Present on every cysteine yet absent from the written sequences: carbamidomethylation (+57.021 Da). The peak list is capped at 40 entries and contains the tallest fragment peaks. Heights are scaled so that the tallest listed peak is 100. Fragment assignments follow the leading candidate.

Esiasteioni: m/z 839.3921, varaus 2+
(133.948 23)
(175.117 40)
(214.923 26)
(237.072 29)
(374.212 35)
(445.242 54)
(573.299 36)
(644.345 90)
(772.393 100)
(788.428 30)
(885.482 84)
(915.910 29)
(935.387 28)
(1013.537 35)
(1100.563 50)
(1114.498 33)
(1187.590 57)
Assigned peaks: 772.393 y7 | 644.345 y6 | 885.482 y8 | 1187.590 y11 | 445.242 y4 | 1100.563 y10 | 175.117 y1 | 573.299 y5 | 374.212 y3 | 1013.537 y9
Putative peptide: IDDM[Oxidation]SSQLQAQAAQR, confident, 99%
Modifications: oxidation on M4
Elemental formula: C66H112N22O27S
Monoisotopic mass: 1676.7788 Da
Precursor error: -5.5 ppm
Intensity explained: 75%
Cleavages seen: 10 of 14
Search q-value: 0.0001
Precursor neutral mass: 1676.770 Da
Order not shown by the fragments: I1-M4, A13-Q14

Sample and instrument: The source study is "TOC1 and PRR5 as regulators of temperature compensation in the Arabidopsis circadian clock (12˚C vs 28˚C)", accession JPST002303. organism=Arabidopsis thaliana. Enzyme used for proteolysis: trypsin. Instrument and fragmentation method: Orbitrap Exploris 480, HCD.